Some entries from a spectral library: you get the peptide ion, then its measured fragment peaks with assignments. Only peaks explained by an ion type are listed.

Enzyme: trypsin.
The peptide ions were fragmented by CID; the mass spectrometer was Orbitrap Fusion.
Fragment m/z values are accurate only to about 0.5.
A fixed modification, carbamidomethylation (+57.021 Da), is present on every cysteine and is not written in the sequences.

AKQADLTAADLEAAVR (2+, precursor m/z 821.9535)
	416.3 = 238 "y4"
	514.3 = 299 "b5"
	627.4 = 305 "b6"
	658.5 = 409 "y6"
	773.6 = 457 "y7"
	799.4 = 515 "b8"
	800.4 = 287 "b8 M+1"
	813.3 = 764 "prec-H2O++"
	844.4 = 544 "y8"
	845.4 = 260 "y8 M+1"
	915.5 = 516 "y9"
	916.5 = 356 "y9 M+1"
	1016.6 = 1000 "y10"
	1017.6 = 604 "y10 M+1"
	1129.7 = 568 "y11"
	1130.6 = 486 "y11 M+1"
	1244.7 = 264 "y12"
Certainty: 99%

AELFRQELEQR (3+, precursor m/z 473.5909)
	173.2 = 60 "a2"
	201.1 = 129 "b2"
	303.1 = 29 "y2"
	314.2 = 39 "b3"
	432.2 = 69 "y3"
	437.8 = 62 "b7++"
	494.4 = 36 "b8++"
	545.4 = 69 "y4"
	553.5 = 354 "y8++"
	610.0 = 1000 "y9++"
Certainty: 99%

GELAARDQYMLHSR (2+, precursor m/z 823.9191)
	638.8 = 272 "y10++"
	695.2 = 138 "b7-H2O"
	713.3 = 512 "b7"
	731.2 = 1000 "y12++"
	934.5 = 328 "y7"
	1049.5 = 281 "y8"
	1248.5 = 277 "b11"
	1385.8 = 221 "b12"
Certainty: 99%